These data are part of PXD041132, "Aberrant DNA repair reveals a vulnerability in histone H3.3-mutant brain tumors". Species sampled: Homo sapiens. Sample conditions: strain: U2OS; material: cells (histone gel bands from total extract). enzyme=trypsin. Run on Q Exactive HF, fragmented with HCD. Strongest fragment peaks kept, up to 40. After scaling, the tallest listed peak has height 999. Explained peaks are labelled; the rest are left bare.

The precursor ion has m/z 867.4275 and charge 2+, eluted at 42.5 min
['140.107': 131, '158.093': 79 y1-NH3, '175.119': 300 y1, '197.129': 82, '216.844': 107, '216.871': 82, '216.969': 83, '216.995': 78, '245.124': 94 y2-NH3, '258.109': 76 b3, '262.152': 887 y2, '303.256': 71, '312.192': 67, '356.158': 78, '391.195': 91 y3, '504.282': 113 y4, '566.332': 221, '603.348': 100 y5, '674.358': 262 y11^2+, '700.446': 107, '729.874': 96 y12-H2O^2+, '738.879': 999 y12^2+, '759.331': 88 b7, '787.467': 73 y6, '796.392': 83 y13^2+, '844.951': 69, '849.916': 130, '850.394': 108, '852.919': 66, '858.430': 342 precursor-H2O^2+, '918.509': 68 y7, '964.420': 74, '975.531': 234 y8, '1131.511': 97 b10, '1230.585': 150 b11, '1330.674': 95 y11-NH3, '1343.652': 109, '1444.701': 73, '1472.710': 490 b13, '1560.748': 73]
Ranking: {"AADESERGMK[Propionyl]VIESR": 0.90}
Theoretical neutral mass: 1732.8414 Da
Precursor mass error: -0.5 ppm
Intensity explained: 73%
Bond coverage: 11 of 14
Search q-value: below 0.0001
Protein match: Tropomyosin alpha-1 chain (TPM1, P09493)
Species: Homo sapiens
Neutral mass: 1732.840 Da
Residues whose order the peaks leave open: S5-R7